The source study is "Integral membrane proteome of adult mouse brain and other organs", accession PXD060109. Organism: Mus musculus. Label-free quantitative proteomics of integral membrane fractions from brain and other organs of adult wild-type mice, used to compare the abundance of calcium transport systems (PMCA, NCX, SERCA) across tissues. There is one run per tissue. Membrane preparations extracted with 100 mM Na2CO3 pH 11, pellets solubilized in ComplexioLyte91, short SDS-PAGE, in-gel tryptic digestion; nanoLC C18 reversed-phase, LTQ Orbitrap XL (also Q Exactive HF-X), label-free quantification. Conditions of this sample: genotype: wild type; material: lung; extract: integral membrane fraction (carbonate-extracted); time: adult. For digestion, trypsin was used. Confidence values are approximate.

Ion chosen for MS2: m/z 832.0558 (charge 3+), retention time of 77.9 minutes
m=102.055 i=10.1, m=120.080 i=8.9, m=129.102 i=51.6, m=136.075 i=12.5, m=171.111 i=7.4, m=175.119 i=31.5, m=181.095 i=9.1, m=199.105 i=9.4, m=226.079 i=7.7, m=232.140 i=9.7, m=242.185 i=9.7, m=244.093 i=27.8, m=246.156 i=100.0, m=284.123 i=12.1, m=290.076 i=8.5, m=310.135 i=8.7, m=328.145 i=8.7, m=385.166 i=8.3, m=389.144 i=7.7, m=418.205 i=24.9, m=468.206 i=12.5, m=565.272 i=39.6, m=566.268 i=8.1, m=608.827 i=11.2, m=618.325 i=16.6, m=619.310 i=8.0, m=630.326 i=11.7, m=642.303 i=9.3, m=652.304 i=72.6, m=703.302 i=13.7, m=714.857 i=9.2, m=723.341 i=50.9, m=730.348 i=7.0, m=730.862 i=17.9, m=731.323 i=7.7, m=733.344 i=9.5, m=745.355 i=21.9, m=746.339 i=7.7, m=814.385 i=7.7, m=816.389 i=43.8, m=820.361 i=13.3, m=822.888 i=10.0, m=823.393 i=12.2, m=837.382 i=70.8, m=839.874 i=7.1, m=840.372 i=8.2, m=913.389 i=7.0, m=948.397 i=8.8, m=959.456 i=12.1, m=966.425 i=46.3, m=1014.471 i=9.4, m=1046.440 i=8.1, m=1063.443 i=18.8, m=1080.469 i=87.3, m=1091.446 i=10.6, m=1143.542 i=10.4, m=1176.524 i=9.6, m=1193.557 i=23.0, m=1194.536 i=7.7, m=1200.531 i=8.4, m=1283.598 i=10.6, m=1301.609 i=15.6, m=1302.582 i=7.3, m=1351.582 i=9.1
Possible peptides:
* IKDC(pam)VDAPTEGTLNENASFGDAR, 0.70
Labelled peaks: Imm-E = 102.06 | Imm-F = 120.08 | internal PT-28 = 171.11 | y1 = 175.12 | y3^2 = 181.10 | internal PT = 199.11 | internal NE-18 = 226.08 | b2 = 242.19 | internal NE = 244.09 | y2 = 246.16 | internal DAP = 284.12 | y4 = 418.21 | y5 = 565.27 | b5 = 630.33 | b12-18^2 = 642.30 | y6 = 652.30 | y7 = 723.34 | b6 = 745.36 | b7 = 816.39 | y8-17 = 820.36 | y8 = 837.38 | y9 = 966.43 | y10-17 = 1063.44 | y10 = 1080.47 | b10 = 1143.54 | y11-17 = 1176.52 | y11 = 1193.56 | b12-18 = 1283.60 | b12 = 1301.61